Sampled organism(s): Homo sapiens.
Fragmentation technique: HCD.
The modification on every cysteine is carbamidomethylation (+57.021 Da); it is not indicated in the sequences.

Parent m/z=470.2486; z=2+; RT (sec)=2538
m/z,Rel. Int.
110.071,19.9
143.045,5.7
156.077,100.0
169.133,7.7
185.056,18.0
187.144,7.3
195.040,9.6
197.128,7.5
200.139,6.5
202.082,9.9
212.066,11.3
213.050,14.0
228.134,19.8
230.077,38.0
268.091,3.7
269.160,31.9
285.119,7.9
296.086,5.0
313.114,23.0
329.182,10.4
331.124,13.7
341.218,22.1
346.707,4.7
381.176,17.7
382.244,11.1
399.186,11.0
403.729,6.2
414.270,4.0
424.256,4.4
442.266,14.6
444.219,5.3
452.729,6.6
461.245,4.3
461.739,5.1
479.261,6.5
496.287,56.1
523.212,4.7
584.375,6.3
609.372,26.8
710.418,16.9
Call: DNTINLIH
Conf.: 99%
Alternatives: none
Formula: C40H66N12O14
Calculated mass: 938.4821 Da
Precursor mass error: +0.5 ppm
Matched intensity: 78%
Backbone bonds with an ion: 6 of 7
From protein: Actin-related protein 2/3 complex subunit 2 (ARPC2, O15144)
Protein positions: 238-245
Taxon: Homo sapiens
Observed mass: 938.483 Da
Annotation:
  110.07 imm. H
  156.08 y1
  200.14 IN-CO internal
  202.08 a2
  212.07 b2-H2O
  213.05 b2-NH3
  228.13 IN internal
  230.08 b2
  269.16 y2
  313.11 b3-H2O
  329.18 NTI internal
  331.12 b3
  341.22 INL internal
  346.71 y6-H2O^2
  382.24 y3
  403.73 y7-H2O^2
  442.27 TINL internal
  461.25 prec-H2O^2
  461.74 prec-NH3^2
  479.26 y4-NH3
  496.29 y4
  609.37 y5
  710.42 y6